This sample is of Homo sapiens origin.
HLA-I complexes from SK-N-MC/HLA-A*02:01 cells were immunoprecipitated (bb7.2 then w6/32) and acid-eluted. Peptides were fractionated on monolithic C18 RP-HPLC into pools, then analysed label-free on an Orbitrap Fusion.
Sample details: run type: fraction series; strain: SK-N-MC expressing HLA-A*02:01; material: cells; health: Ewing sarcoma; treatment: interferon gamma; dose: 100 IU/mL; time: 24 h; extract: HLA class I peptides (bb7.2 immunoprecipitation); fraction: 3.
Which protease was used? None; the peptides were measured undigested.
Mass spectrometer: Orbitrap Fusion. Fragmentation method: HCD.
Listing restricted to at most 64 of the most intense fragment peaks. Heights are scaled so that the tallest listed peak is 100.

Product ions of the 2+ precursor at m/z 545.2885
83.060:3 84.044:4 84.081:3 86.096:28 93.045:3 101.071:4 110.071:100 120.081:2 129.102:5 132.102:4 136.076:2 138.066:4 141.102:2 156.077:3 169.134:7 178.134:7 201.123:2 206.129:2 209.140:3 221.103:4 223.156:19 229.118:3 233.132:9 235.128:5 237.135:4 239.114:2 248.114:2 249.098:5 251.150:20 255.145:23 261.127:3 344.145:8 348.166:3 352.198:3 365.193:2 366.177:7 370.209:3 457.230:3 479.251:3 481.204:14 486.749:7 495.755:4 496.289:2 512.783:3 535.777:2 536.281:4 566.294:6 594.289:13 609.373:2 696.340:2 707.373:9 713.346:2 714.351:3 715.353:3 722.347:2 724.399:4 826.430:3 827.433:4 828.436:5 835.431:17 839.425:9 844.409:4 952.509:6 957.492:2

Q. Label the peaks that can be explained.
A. 255.15 y2 +HV, 496.29 y4 +LQ, 609.37 y5 +I, 724.40 y6 +D, 839.43 y7 +D, 952.51 y8 +L, 251.15 b2 +HL, 366.18 b3 +D, 481.20 b4 +D, 594.29 b5 +I, 707.37 b6 +L, 835.43 b7 +Q, 486.75 b8++ +H, 237.14 y2-H2O, 365.19 y3-H2O, 348.17 b3-H2O, 223.16 a2, 566.29 a5, 536.28 p-H2O++, 201.12 internal LD-CO, 229.12 internal LD, 344.15 internal LDD, 457.23 internal LDDI, 84.04 imm(Q-NH3), 86.10 imm(L/I), 101.07 imm(Q), 110.07 imm(H)

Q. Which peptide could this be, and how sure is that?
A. HLDDILQHV
Chance of being right: 0.99

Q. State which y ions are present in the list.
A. y2, y4, y5, y6, y7 and y8.